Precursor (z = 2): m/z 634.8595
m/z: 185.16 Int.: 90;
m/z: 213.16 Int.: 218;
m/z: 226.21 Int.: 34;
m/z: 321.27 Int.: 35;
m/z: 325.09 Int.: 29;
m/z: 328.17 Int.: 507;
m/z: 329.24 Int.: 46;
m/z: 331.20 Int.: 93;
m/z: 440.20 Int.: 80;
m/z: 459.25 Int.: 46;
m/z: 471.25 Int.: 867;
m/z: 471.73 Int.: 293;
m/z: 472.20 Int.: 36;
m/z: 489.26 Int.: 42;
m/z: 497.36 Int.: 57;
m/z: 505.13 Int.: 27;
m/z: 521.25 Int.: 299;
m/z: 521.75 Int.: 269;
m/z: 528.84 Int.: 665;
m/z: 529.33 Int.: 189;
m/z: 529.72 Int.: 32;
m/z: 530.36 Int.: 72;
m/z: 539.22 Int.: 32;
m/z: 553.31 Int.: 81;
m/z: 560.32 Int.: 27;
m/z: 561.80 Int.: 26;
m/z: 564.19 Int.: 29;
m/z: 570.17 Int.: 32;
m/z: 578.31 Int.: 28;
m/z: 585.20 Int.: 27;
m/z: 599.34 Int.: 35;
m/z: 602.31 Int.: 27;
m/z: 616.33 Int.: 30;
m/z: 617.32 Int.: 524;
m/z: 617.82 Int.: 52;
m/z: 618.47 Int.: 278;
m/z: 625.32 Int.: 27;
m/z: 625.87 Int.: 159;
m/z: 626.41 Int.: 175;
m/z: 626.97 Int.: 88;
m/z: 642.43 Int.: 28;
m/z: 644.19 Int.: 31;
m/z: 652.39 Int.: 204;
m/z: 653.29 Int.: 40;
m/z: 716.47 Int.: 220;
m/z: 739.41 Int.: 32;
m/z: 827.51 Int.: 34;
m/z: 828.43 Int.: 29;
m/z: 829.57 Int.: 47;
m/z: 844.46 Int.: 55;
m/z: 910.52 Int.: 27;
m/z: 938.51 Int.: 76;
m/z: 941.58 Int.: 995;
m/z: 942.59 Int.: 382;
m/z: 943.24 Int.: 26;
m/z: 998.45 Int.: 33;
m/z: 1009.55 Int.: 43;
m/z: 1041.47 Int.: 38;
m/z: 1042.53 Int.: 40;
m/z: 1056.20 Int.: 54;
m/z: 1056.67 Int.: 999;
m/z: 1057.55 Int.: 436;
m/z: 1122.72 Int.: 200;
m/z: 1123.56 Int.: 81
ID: IVDPQVSAQAIK (confidence 0.99)
Mods: none
Precursor mass error: -7.2 ppm
Matched intensity: 73%
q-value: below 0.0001
Protein match: UDP-glucose 6-dehydrogenase (AB1Y20_010928, A0AB34IPW3)
Position in protein: 385-396
Species: Prymnesium parvum
Precursor neutral mass: 1267.704 Da
Order not fixed by the main ion series: none
Fragment ions: 1056.67 (y10), 941.58 (y9), 471.25 (y9++), 528.84 (y10++), 617.32 (y6), 328.17 (b3), 1057.55 (y10 M+1), 942.59 (y9 M+1), 716.47 (y7), 213.16 (b2), 652.39 (b6), 1122.72 (b11), 625.87 (p-H2O++), 331.20 (y3), 185.16 (a2), 553.31 (b5), 1123.56 (b11 M+1), 938.51 (b9), 530.36 (y5), 844.46 (y8), 459.25 (y4), 1009.55 (b10), 653.29 (b6 M+1), 599.34 (y6-H2O), 827.51 (y8-NH3), 739.41 (b7), 578.31 (y11++), 910.52 (a9)

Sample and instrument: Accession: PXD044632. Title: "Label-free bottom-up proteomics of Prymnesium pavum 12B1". In terms of species, the sample is from Prymnesium parvum. The sample: strain: 12B1; material: lyophilized cell pellet; extract: tryptic peptides (urea/SDS lysate). Digestion protease: trypsin. Acquisition: CID on Orbitrap Fusion. Expect fragment mass errors of up to 0.5 m/z.